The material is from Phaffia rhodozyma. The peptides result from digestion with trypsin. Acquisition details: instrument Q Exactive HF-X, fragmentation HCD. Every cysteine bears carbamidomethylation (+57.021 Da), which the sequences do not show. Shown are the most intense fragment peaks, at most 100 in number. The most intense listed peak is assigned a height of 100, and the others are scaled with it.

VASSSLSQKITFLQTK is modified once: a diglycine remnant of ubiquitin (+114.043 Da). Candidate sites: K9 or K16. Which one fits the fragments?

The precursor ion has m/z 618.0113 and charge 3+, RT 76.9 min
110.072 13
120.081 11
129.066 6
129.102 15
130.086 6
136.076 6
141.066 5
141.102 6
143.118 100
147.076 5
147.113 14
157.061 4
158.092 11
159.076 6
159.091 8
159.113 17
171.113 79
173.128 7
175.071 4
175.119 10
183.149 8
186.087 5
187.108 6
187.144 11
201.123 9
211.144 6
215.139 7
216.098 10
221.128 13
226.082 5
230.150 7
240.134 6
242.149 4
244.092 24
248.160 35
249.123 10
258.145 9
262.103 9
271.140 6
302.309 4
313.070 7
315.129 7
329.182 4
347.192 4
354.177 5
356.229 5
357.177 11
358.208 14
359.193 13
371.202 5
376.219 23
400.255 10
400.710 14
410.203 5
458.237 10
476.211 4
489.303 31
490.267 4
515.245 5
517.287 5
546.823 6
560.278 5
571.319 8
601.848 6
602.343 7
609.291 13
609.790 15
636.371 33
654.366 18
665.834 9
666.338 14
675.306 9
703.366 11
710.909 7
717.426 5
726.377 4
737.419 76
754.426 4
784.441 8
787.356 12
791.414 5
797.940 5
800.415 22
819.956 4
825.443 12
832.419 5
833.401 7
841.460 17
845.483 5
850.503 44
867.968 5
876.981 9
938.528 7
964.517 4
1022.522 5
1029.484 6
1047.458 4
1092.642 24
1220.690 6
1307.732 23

The evidence from y2 at 248.160, y6 at 737.419 and y7 at 850.503 fits K9 and not K16. The modification is located at K9, i.e. VASSSLSQK(+114.04)ITFLQTK.

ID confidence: firm, 99%
Fragment ions: {"a2": 143.118, "b2": 171.113, "y6": 737.419, "y7": 850.503, "y2": 248.160, "y5": 636.371, "y4": 489.303, "SSS-H2O internal": 244.092, "y8": 1092.642, "y10": 1307.732, "y3": 376.219, "y10++": 654.366, "y14++": 841.460, "y1-H2O": 129.102, "y3-H2O": 358.208, "y1": 147.113, "TF-CO internal": 221.128, "y3-NH3": 359.193, "imm(F)": 120.081, "IT-CO internal": 187.144, "SQK(+114.04) internal": 458.237, "SQ internal": 216.098, "TF internal": 249.123, "b3": 258.145, "SL internal": 201.123, "SSS internal": 262.103, "y15++": 876.981, "LSQK(+114.04) internal": 571.319, "IT internal": 215.139, "SL-CO internal": 173.128, "a3": 230.150, "y9-NH3++": 602.343, "y11++": 710.909, "y8++": 546.823, "y1-NH3": 130.086, "y9-H2O++": 601.848, "AS internal": 159.076, "y9": 1220.690, "b3-H2O": 240.134, "QK(+114.04) internal": 371.202, "AS-H2O internal": 141.066, "y13++": 797.940, "SS-CO internal": 147.076, "y15-H2O++": 867.968, "K(+114.04)I internal": 356.229, "SS internal": 175.071, "LQ internal": 242.149, "SS-H2O internal": 157.061, "TFLQ internal": 490.267, "LSQ internal": 329.182, "y12++": 754.426}